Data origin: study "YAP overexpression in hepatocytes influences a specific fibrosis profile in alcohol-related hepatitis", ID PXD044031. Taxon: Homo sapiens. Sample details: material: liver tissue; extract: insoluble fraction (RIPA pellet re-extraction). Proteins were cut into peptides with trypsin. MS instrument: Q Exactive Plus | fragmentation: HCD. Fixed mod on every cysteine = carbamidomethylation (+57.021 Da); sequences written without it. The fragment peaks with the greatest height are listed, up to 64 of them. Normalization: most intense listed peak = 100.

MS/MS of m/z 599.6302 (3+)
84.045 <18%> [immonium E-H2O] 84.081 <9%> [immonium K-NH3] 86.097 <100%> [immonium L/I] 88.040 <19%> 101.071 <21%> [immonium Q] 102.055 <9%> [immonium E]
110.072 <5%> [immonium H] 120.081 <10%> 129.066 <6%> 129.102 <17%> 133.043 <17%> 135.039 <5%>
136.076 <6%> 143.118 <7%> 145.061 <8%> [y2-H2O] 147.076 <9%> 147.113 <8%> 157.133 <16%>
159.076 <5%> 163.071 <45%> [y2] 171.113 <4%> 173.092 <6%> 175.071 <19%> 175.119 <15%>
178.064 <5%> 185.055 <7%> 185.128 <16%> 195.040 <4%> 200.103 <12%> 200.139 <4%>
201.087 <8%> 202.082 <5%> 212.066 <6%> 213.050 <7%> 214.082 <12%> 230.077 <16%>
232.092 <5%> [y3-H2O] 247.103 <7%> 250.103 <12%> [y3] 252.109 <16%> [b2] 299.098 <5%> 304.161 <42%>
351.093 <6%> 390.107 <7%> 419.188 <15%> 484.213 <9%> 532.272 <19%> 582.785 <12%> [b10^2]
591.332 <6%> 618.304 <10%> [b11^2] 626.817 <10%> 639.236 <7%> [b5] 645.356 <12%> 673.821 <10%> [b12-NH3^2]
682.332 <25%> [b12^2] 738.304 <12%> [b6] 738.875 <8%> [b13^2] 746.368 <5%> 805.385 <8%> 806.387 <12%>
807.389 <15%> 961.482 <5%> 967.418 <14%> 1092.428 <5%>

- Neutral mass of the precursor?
  Using (m/z − 1.00728) × 3, the mass is 1795.869 Da.

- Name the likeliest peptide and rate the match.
  NHEEEVKGLQAQIASSG
Estimated probability: 99%

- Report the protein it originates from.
  Keratin, type I cytoskeletal 18 (KRT18, P05783), residues 216 to 232.

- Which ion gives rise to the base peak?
  Identity of m/z 86.097: immonium L/I - the immonium ion of leucine or isoleucine.

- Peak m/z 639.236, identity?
  At m/z 639.236: b5, corresponding to the first 5 residues (NHEEE), charge 1+.

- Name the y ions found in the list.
  y2 and y3.